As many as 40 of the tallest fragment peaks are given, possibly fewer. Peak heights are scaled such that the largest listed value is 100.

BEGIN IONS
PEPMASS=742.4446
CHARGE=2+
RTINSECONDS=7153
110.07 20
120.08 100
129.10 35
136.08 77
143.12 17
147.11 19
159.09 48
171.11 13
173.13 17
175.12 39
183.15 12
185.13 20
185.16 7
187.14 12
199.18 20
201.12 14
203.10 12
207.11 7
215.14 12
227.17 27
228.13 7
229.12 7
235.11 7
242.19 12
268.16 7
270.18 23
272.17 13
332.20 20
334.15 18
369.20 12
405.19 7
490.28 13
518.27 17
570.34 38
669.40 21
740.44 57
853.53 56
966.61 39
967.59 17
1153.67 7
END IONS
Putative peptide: LAFWLLAVPAVGAR, very high
PTMs: none; Monoisotopic mass: 1482.8711 Da; Protein: Zinc finger protein 618 (ZNF618, Q5T7W0); Organism: Homo sapiens; Order not fixed by the main ion series: L1-A2, P9-A13
Peak labels: 120.08 (F immonium), 143.12 (int(AV-CO)), 159.09 (W immonium), 171.11 (int(AV)), 175.12 (y1+), 185.13 (b2+), 199.18 (int(LL-CO)), 227.17 (int(LL)), 228.13 (int(AVG)), 268.16 (int(AVP)), 332.20 (b3+), 334.15 (int(FW)), 405.19 (int(AFW)), 490.28 (a4+), 518.27 (b4+), 570.34 (y6+), 669.40 (y7+), 740.44 (y8+), 853.53 (y9+), 966.61 (y10+)

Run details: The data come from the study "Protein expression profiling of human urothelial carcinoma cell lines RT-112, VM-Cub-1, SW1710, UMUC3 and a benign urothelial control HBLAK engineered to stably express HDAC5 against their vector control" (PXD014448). Organism(s): Homo sapiens. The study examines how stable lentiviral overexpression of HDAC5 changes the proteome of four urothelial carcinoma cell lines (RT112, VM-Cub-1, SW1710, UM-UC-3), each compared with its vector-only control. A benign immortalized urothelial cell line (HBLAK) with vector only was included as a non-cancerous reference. Recorded for this sample: strain: SW1710; material: cultured cells; genotype: empty vector control; health: urothelial carcinoma; medium: DMEM GlutaMAX with 10% fetal calf serum. The sample was digested using trypsin. Which instrument and fragmentation? Q Exactive and HCD.